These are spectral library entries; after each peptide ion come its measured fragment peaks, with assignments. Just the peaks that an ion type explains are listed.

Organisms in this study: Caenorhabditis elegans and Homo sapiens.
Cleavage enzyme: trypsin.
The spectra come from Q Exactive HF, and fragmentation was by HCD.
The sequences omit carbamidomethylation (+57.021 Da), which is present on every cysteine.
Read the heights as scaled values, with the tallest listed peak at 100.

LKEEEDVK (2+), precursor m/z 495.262
72.08 15 imm. V
84.05 14 imm. E-H2O
84.08 52 imm. K-NH3
86.10 36 imm. L/I
88.04 5 imm. D
101.11 7 imm. K
102.06 10 imm. E
129.10 100 y1-H2O+
130.09 25 y1-NH3+
147.11 45 y1+
242.19 4 b2+
246.18 21 y2+
438.72 6 y7++
503.16 4 EEED internal
730.33 5 y6-H2O+
748.34 14 y6+
Certainty: firm

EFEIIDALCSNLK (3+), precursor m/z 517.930
120.08 34 imm. F
129.10 18 y1-H2O+
130.09 13 y1-NH3+
133.04 31 imm. C(cam)
147.11 22 y1+
201.12 20 ID-CO internal
202.08 19 SN internal
215.14 16 EI-CO internal
229.12 33 ID internal
243.13 16 EI internal
248.07 23 CS internal
249.12 23 a2+
259.11 35 b2-H2O+
260.20 20 y2+
274.12 7 LC internal
277.12 35 b2+
300.15 18 IDA internal
311.16 9 y5++
342.20 9 IID internal
344.10 12 CSN-H2O internal
345.16 5 ALC internal
357.21 7 y3-NH3+
362.11 38 CSN internal
374.24 19 y3+
388.15 37 b3-H2O+
390.20 7 FEI internal
406.16 45 b3+
461.27 42 y4+
501.23 16 b4-H2O+
604.28 9 y5-NH3+
621.30 100 y5+
734.39 10 y6+
805.42 19 y7+
920.45 19 y8+
Certainty: firm

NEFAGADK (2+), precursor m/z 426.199
84.05 20 imm. E-H2O
84.08 62 imm. K-NH3
87.06 40 a1+
88.04 36 imm. D
102.06 45 imm. E
120.08 74 imm. F
129.10 87 y1-H2O+
130.09 49 y1-NH3+
147.11 100 y1+
200.10 14 AGA internal
216.10 61 a2+
226.08 23 b2-H2O+
244.09 34 b2+
262.14 46 y2+
315.13 10 AGAD internal
333.18 14 y3+
390.20 63 y4+
461.24 65 y5+
608.30 32 y6+
Certainty: firm

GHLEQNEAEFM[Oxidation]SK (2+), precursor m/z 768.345
110.07 16 imm. H
120.08 6 imm. F
129.10 18 y1-H2O+
130.09 8 y1-NH3+
147.11 17 y1+
167.09 19 a2+
195.09 100 b2+
216.13 6 y2-H2O+
234.15 12 y2+
290.16 6 b3-H2O+
308.17 34 b3+
317.18 6 y3-CH4SO+
381.18 7 y3+
437.21 10 b4+
464.25 7 y4-CH4SO+
528.25 8 y4+
565.27 4 b5+
657.29 4 y5+
664.33 3 y6-CH4SO+
679.32 3 b6+
728.33 4 y6+
736.34 5 precursor-CH4SO++
739.84 4 y12++
759.34 4 precursor-H2O++
808.36 3 b7+
907.41 4 y8-CH4SO+
971.41 4 y8+
1008.44 6 b9+
1035.48 3 y9-CH4SO+
1164.52 9 y10-CH4SO+
1228.51 8 y10+
1277.61 10 y11-CH4SO+
1341.59 8 y11+
Certainty: firm

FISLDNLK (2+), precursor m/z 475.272
84.08 6 imm. K-NH3
86.10 100 imm. L/I
120.08 67 imm. F
129.10 8 y1-H2O+
130.09 4 y1-NH3+
147.11 10 y1+
173.13 7 IS-CO internal
200.14 2 NL-CO internal
201.12 7 IS internal
228.14 2 NL internal
230.08 4 DN internal
233.16 46 a2+
260.20 4 y2+
261.16 5 b2+
316.15 3 SLD internal
343.16 2 LDN internal
357.21 2 y3-NH3+
374.24 5 y3+
430.19 5 SLDN internal
472.24 2 y4-NH3+
489.27 5 y4+
602.36 2 y5+
689.38 21 y6+
802.47 2 y7+
Certainty: firm